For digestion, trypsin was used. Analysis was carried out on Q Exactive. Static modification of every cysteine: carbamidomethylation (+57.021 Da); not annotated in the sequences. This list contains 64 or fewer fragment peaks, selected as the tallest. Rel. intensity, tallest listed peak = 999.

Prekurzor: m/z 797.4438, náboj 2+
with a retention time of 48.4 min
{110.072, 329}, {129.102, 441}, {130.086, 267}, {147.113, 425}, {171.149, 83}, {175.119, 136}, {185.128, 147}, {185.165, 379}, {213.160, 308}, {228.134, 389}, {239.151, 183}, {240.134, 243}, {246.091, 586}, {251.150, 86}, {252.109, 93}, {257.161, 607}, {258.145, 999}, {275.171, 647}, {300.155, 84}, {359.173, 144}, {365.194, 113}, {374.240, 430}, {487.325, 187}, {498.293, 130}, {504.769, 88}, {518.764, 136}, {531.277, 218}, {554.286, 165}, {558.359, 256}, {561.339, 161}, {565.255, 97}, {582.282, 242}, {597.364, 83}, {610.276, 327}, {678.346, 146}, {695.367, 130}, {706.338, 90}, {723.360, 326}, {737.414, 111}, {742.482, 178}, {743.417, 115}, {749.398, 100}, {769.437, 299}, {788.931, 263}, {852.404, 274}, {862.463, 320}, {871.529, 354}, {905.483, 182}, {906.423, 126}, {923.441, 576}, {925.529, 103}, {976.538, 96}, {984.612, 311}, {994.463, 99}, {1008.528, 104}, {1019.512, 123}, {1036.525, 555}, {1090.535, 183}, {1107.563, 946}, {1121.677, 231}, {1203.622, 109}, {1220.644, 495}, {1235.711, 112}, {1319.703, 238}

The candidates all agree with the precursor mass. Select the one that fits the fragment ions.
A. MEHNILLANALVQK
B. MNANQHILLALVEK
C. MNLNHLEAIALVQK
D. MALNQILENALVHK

C = MNLNHLEAIALVQK.

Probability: 0.99
Fragment matches: 110.072 is H immonium | 129.102 is y1-H2O | 130.086 is y1-NH3 | 147.113 is y1 | 185.128 is internal AI | 185.165 is internal LV-CO | 213.160 is internal LV | 228.134 is internal NL | 246.091 is b2 | 251.150 is internal HL | 252.109 is internal NH | 257.161 is y2-H2O | 258.145 is y2-NH3 | 275.171 is y2 | 359.173 is b3 | 365.194 is internal LNH | 374.240 is y3 | 487.325 is y4 | 518.764 is b9++ | 554.286 is b10++ | 558.359 is y5 | 561.339 is y10++ | 582.282 is a5 | 610.276 is b5 | 695.367 is a6 | 706.338 is b6-NH3 | 723.360 is b6 | 742.482 is y7 | 788.931 is p-NH3++ | 852.404 is b7 | 871.529 is y8 | 906.423 is b8-NH3 | 923.441 is b8 | 984.612 is y9 | 1008.528 is a9 | 1036.525 is b9 | 1090.535 is b10-NH3 | 1107.563 is b10 | 1121.677 is y10 | 1203.622 is b11-NH3 | 1220.644 is b11 | 1235.711 is y11 | 1319.703 is b12